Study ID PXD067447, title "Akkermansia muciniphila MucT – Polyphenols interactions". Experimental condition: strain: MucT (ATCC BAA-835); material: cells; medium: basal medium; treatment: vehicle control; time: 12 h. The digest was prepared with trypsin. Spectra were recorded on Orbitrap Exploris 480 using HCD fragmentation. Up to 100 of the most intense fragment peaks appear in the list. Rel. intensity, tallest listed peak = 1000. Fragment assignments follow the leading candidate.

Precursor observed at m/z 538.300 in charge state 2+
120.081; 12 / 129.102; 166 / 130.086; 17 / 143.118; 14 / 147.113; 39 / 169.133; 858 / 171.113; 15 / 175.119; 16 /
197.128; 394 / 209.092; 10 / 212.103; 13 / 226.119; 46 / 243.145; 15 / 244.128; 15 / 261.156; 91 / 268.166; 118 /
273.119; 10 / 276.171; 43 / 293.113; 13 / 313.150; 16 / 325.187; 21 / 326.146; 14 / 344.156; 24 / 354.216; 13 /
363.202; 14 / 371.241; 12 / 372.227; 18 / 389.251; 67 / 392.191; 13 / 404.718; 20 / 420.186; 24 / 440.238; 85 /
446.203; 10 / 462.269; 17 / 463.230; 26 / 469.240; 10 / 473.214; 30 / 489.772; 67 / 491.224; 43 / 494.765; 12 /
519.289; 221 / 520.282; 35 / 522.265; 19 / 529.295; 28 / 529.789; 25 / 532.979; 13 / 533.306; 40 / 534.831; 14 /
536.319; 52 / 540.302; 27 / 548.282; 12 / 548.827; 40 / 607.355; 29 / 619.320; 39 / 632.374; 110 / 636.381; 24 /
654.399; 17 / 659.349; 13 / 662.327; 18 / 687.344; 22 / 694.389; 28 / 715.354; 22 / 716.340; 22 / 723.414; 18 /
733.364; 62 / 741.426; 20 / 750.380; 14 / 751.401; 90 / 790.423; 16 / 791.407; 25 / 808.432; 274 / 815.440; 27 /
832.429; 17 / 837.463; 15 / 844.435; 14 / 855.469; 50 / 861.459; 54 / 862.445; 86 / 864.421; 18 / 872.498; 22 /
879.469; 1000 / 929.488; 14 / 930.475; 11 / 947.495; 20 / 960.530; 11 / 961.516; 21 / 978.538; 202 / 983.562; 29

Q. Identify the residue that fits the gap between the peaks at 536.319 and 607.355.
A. A residue mass of 71.037, that of alanine (A), matches the observed gap of 71.036.

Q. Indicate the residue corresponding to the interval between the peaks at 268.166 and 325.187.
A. The match is glycine (G): gap 57.021, residue mass 57.021.

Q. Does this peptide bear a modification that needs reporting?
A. Negative.

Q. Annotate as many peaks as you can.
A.
- 147.113: y1
- 261.156: y2
- 389.251: y3
- 536.319: y4
- 607.355: y5
- 694.389: y6
- 808.432: y8
- 404.718: y8++
- 879.469: y9
- 440.238: y9++
- 978.538: y10
- 489.772: y10++
- 197.128: b2
- 268.166: b3
- 325.187: b4
- 469.240: b6
- 687.344: b8
- 815.440: b9
- 929.488: b10
- 129.102: y1-H2O
- 130.086: y1-NH3
- 243.145: y2-H2O
- 244.128: y2-NH3
- 371.241: y3-H2O
- 372.227: y3-NH3
- 519.289: y4-NH3
- 790.423: y8-H2O
- 791.407: y8-NH3
- 861.459: y9-H2O
- 862.445: y9-NH3
- 960.530: y10-H2O
- 961.516: y10-NH3
- 522.265: b7-H2O
- 169.133: a2
- 659.349: a8
- 529.295: p-H2O++
- 529.789: p-NH3++
- 143.118: internal-VA-CO
- 171.113: internal-VA
- 273.119: internal-AGGS
- 276.171: internal-FK
- 120.081: imm. F

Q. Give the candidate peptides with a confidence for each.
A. PVAGGSAFKNK
Estimated probability: 0.99

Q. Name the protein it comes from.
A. Elongation factor G (fusA, B2UMU2), residues 278 to 288.

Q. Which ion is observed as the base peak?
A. m/z 879.469 is y9: the last 9 residues (AGGSAFKNK), charge 1+.

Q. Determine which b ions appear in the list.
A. b2, b3, b4, b6, b8, b9 and b10.

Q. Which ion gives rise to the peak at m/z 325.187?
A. The peak at m/z 325.187 is b4: the first 4 residues (PVAG), charge 1+.